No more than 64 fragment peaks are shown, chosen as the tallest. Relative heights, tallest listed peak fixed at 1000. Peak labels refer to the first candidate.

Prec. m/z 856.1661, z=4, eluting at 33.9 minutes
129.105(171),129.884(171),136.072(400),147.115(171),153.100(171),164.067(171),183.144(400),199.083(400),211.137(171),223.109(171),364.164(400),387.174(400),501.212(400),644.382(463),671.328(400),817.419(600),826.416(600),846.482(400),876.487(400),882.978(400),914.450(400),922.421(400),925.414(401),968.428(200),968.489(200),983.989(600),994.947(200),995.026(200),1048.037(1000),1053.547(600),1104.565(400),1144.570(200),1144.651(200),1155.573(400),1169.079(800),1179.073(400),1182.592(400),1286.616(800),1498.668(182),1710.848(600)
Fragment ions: {"147.115": "y1", "846.482": "y8", "826.416": "y14 2+", "882.978": "y15 2+", "983.989": "y17 2+", "1048.037": "y19 2+", "1104.565": "y20 2+", "1169.079": "y21 2+", "922.421": "b8", "129.105": "y1-H2O", "817.419": "y14-H2O 2+"}
Peptide candidates:
1) KC(+57.02)PSAQSYYELGASDLEFRFPEPGFLEGVK - fairly high, 90%
Mods: carbamidomethylation on C2
Theoretical neutral mass: 3420.6336 Da
Precursor error: +0.5 ppm
Matched intensity: 36%
Cleavages seen: 9 of 29
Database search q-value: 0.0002

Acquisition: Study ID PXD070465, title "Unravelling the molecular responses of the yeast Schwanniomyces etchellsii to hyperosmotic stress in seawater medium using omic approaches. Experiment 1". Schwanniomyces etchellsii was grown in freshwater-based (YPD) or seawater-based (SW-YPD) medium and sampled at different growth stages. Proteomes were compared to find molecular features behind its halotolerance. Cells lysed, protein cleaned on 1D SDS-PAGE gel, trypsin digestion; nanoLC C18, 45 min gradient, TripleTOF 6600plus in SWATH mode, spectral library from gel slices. Experimental condition: organism: Schwanniomyces etchellsii; strain: CECT 11406; material: yeast cells. The protein sample was treated with trypsin for digestion. Mass spectrometer used: TripleTOF 6600+.